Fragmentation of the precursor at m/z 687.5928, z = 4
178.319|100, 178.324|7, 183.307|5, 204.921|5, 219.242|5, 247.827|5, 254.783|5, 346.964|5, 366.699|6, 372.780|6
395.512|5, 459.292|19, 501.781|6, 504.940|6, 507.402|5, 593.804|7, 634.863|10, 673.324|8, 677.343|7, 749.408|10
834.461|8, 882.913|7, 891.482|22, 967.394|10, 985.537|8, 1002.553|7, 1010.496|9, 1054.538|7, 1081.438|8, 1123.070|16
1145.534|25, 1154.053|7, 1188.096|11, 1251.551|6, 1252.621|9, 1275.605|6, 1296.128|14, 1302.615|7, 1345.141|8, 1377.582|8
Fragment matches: 459.292 -> c4, 749.408 -> c14(2+), 834.461 -> c16(2+), 891.482 -> c17(2+), 967.394 -> z8, 985.537 -> c9, 1054.538 -> c20(2+), 1081.438 -> z9, 1123.070 -> c21(2+), 1145.534 -> z21(2+), 1251.551 -> z11
Best match: KALENAINNLRGGEAVNDPNHEESR
Estimated confidence: fairly confident
Other possibilities: none in contention
Modifications: none
Mass error: +1.4 ppm
Explained intensity: 32%
Backbone bonds with an ion: 7 of 24

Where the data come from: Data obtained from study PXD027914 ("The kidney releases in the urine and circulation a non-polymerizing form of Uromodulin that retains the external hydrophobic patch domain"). Recorded for this sample: organism: Homo sapiens; method: Orbitrap Fusion Lumos, trypsin digest, EThcD. The enzyme used for digestion was trypsin. The peptide ions were fragmented by EThcD.